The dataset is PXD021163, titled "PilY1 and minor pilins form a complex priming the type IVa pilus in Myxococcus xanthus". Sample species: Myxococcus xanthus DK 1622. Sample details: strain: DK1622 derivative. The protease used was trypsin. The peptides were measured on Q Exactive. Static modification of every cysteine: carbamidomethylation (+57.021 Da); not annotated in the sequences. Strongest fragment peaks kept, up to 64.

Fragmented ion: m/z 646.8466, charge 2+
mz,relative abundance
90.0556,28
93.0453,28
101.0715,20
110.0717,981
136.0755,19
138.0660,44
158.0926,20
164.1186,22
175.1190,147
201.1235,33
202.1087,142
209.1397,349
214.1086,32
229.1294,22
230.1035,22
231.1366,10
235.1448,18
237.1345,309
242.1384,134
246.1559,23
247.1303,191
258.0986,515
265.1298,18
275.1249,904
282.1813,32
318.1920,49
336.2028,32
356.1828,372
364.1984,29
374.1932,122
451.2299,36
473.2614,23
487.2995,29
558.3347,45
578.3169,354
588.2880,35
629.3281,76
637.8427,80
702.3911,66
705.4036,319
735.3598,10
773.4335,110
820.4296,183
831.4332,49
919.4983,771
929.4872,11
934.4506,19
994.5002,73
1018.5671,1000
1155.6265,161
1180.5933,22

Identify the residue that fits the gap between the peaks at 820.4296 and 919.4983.
Subtraction gives 99.0687, which matches the residue mass of valine (V) (99.0684).

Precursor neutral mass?
From (m/z − 1.00728) × 2 we get 1291.679 Da.

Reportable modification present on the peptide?
No, nothing to report.

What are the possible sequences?
HHVVDFAQLAR
Chance of being right: 0.99

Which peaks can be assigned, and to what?
101.0715 (Imm-Q), 110.0717 (Imm-H), 158.0926 (y(1)-NH3), 175.1190 (y(1)), 209.1397 (int HV-CO), 229.1294 (y(2)-NH3), 237.1345 (int HV), 246.1559 (y(2)), 247.1303 (a(2)), 275.1249 (b(2)), 336.2028 (int HVV), 356.1828 (b(3)-H2O), 374.1932 (b(3)), 451.2299 (int HVVD), 473.2614 (b(4)), 487.2995 (y(4)), 558.3347 (y(5)), 578.3169 (y(10)(2+)), 588.2880 (b(5)), 637.8427 (parent-H2O(2+)), 705.4036 (y(6)), 735.3598 (b(6)), 820.4296 (y(7)), 919.4983 (y(8)), 934.4506 (b(8)), 1018.5671 (y(9)), 1155.6265 (y(10))

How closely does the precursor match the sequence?
That is an error of +0.1 ppm, since the calculated m/z is 646.8466.

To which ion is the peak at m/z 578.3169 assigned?
Identity of m/z 578.3169: y(10)(2+) - the last 10 residues (HVVDFAQLAR), charge 2+.